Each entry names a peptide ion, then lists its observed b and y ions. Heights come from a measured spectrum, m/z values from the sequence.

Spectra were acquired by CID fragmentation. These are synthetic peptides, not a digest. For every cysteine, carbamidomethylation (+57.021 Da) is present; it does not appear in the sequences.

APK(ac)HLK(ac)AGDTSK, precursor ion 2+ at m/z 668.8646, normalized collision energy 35
234.145	6	y2
289.643	2	y6(2+)
335.193	39	y3
339.203	34	b3
415.748	2	b7(2+)
444.259	2	b8(2+)
450.219	5	y4
476.262	12	b4
499.767	33	y9(2+)
501.772	5	b9(2+)
507.241	21	y5
552.296	3	b10(2+)
578.278	39	y6
584.820	100	y10(2+)
589.346	29	b5
595.812	13	b11(2+)
633.346	55	y11(2+)
748.384	42	y7
759.451	28	b6
830.488	24	b7
861.468	41	y8
887.510	10	b8
998.527	77	y9
1002.537	46	b9
1103.584	11	b10
1168.632	9	y10
1190.616	8	b11

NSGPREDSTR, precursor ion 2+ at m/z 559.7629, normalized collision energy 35
175.119	9	y1
202.082	3	b2
259.104	3	b3
276.167	3	y2
363.199	90	y3
382.188	1	y6(2+)
422.183	9	b8(2+)
430.715	6	y7(2+)
459.225	18	y8(2+)
478.226	24	y4
502.741	14	y9(2+)
512.258	11	b5
607.268	7	y5
641.300	6	b6
756.327	100	b7
843.359	13	b8
917.444	1	y8
944.407	14	b9

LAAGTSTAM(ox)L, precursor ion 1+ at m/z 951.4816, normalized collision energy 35
279.137	2	y2
350.174	3	y3
414.235	2	b5
451.222	6	y4
501.267	3	b6
538.254	16	y5
602.314	11	b7
639.302	8	y6
673.352	30	b8
696.323	32	y7
767.360	100	y8
820.387	43	b9
838.398	12	y9

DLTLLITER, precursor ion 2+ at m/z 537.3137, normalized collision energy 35
175.119	4	y1
229.118	18	b2
304.162	24	y2
330.166	25	b3
405.209	77	y3
423.258	20	y7(2+)
443.250	25	b4
518.293	100	y4
556.334	60	b5
631.377	92	y5
669.418	45	b6
744.461	41	y6
770.466	19	b7
845.509	60	y7
899.508	3	b8

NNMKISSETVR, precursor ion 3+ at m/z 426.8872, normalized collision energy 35
175.119	8	y1
188.121	4	y3(2+)
229.093	27	b2
274.187	10	y2
296.158	14	y5(2+)
339.674	16	y6(2+)
344.676	14	b6(2+)
360.134	12	b3
375.235	47	y3
388.192	6	b7(2+)
396.217	10	y7(2+)
452.713	10	b8(2+)
460.264	41	y8(2+)
488.229	6	b4
503.237	4	b9(2+)
504.278	22	y4
525.784	100	y9(2+)
582.806	41	y10(2+)
591.310	27	y5
601.313	8	b5
678.342	10	y6
688.345	6	b6
791.426	4	y7

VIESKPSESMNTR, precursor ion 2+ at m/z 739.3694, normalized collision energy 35
213.160	1	b2
327.695	2	b6(2+)
342.202	2	b3
429.234	6	b4
525.256	4	y9(2+)
557.329	5	b5
568.772	10	y10(2+)
608.282	6	y5
633.293	10	y11(2+)
652.314	1	b12(2+)
654.382	1	b6
689.835	5	y12(2+)
824.357	3	y7
870.457	2	b8
921.409	100	y8
1049.504	4	y9
1136.536	4	y10
1265.579	3	y11

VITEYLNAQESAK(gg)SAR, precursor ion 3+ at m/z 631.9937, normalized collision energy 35
213.160	7	b2
314.207	2	b3
333.188	4	y3
367.201	3	y6(2+)
431.723	2	y7(2+)
443.250	2	b4
495.752	1	y8(2+)
531.270	4	y9(2+)
575.326	4	y4
588.292	16	y10(2+)
606.313	3	b5
644.834	9	y11(2+)
646.363	2	y5
719.397	2	b6
726.365	25	y12(2+)
733.395	4	y6
781.396	1	b13(2+)
790.887	9	y13(2+)
833.440	2	b7
841.411	100	y14(2+)
862.438	3	y7
897.953	4	y15(2+)
990.496	1	y8

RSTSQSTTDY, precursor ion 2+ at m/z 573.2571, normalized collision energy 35
182.081	31	y1
244.140	5	b2
280.643	2	b5(2+)
297.108	65	y2
345.188	5	b3
374.683	7	b7(2+)
398.156	35	y3
425.207	5	b8(2+)
432.220	13	b4
482.720	99	b9(2+)
499.203	28	y4
560.279	70	b5
586.235	28	y5
647.311	32	b6
714.294	6	y6
748.358	58	b7
801.326	4	y7
849.406	100	b8
902.374	2	y8
964.433	89	b9

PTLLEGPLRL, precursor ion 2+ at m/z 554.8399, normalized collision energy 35
199.108	15	b2
288.203	8	y2
312.192	28	b3
401.287	2	y3
425.276	35	b4
455.790	3	y8(2+)
489.293	70	b9(2+)
498.340	45	y4
506.314	6	y9(2+)
611.340	10	b6
684.404	100	y6
797.488	54	y7
821.477	5	b8
910.572	46	y8
977.578	1	b9
1011.620	12	y9

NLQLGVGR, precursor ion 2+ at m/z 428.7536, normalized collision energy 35
175.119	2	y1
228.134	32	b2
232.140	24	y2
315.190	9	y6(2+)
331.209	7	y3
356.193	32	b3
371.732	12	y7(2+)
388.230	60	y4
469.277	37	b4
501.314	58	y5
526.298	4	b5
625.367	18	b6
629.373	100	y6
682.388	1	b7

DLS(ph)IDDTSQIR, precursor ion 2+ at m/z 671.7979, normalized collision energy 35
229.118	15	b2
288.203	25	y2
302.674	1	y5(2+)
396.117	13	b3
416.262	11	y3
417.701	4	y7(2+)
474.243	2	y8(2+)
503.294	34	y4
509.201	50	b4
557.742	17	y9(2+)
604.341	19	y5
614.284	54	y10(2+)
624.228	16	b5
719.368	30	y6
739.255	7	b6
834.395	100	y7
840.302	10	b7
947.479	17	y8
1055.393	3	b9
1114.478	32	y9
1168.477	8	b10